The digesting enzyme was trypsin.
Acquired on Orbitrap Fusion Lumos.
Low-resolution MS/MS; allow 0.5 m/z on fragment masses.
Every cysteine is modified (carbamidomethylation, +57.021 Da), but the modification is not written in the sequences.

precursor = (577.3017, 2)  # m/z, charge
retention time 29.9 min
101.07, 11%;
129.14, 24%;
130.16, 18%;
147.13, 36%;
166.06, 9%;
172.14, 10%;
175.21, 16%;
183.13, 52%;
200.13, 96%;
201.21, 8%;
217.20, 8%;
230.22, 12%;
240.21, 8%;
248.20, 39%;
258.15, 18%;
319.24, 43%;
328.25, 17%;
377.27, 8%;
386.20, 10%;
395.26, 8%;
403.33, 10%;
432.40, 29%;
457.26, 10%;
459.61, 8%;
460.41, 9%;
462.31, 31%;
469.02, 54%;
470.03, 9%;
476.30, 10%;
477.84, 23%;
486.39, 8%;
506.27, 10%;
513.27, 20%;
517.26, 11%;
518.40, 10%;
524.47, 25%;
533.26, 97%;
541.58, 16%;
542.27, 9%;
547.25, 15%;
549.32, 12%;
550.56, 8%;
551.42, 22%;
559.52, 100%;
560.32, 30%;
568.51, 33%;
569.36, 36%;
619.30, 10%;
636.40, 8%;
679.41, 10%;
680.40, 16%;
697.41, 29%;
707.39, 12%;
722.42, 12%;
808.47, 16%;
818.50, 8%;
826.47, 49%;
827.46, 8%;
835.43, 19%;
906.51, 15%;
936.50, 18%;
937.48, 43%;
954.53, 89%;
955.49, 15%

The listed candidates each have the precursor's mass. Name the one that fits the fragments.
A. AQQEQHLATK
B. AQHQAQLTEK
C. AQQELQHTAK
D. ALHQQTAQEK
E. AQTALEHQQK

Option A. Matched fragment ions of the b and y series: 16 for A, 6 for B, 13 for C, 3 for D and 6 for E.

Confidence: secure, 99%
Matched peaks: {"129.14": "y1-H2O", "147.13": "y1", "172.14": "a2", "183.13": "b2-NH3", "200.13": "b2", "230.22": "y2-H2O", "248.20": "y2", "319.24": "y3", "328.25": "b3", "432.40": "y4", "457.26": "b4", "477.84": "y8++", "568.51": "precursor-H2O++", "569.36": "y5", "679.41": "y6-H2O", "680.40": "y6-NH3", "697.41": "y6", "722.42": "b6", "808.47": "y7-H2O", "818.50": "b7-NH3", "826.47": "y7", "827.46": "y7 13C", "835.43": "b7", "906.51": "b8", "936.50": "y8-H2O", "937.48": "y8-NH3", "954.53": "y8", "955.49": "y8 13C"}